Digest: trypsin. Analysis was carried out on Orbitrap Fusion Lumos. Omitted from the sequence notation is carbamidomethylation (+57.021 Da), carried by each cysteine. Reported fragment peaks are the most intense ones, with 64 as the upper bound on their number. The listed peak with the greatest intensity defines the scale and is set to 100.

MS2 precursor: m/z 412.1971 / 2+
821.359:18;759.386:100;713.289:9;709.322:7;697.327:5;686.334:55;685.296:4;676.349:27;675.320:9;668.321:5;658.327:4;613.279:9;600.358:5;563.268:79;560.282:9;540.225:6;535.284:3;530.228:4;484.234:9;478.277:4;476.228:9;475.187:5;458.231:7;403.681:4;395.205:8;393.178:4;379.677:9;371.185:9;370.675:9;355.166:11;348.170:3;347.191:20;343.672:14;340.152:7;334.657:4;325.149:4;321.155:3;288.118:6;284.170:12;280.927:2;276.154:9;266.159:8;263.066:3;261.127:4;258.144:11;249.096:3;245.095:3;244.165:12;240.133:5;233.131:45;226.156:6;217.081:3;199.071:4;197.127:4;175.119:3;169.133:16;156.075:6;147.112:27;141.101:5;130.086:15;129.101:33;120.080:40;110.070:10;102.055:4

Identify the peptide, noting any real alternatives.
* M(ox)LSEAEK [0.99]

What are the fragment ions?
563.268 is y5, 233.131 is a2, 129.101 is y1-H2O, 147.112 is y1, 676.349 is y6, 347.191 is y3, 130.086 is y1-NH3, 258.144 is y2-H2O, 276.154 is y2, 476.228 is y4, 613.279 is b6-CH4SO, 458.231 is y4-H2O, 288.118 is int(SEA), 261.127 is b2, 530.228 is b5-H2O, 197.127 is b2-CH4SO, 102.055 is imm(E), 403.681 is p-NH3^2

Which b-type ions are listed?
b2.